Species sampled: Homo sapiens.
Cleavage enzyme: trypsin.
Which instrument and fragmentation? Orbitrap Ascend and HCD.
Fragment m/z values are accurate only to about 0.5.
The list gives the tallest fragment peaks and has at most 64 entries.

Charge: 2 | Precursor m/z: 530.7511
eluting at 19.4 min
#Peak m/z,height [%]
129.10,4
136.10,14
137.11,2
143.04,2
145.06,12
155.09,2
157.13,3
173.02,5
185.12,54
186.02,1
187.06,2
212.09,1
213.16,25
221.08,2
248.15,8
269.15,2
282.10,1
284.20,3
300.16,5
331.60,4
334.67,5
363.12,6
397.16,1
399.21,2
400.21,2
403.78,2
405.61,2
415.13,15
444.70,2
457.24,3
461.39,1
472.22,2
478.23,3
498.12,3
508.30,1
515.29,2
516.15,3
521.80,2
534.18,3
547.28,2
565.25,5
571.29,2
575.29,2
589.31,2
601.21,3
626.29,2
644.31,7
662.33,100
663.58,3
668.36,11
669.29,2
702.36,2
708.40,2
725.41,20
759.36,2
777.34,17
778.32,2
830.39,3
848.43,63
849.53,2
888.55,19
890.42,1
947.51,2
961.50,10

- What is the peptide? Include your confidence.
  TAYGPNGMNK(+8.01)
Posterior probability: 99%

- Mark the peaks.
  136.10 is imm Y; 145.06 is a2; 173.02 is b2; 269.15 is y2; 334.67 is y6^2; 444.70 is y8^2; 457.24 is y4; 521.80 is precursor-H2O^2; 644.31 is b7-NH3; 668.36 is y6; 669.29 is y6 13C; 725.41 is y7; 888.55 is y8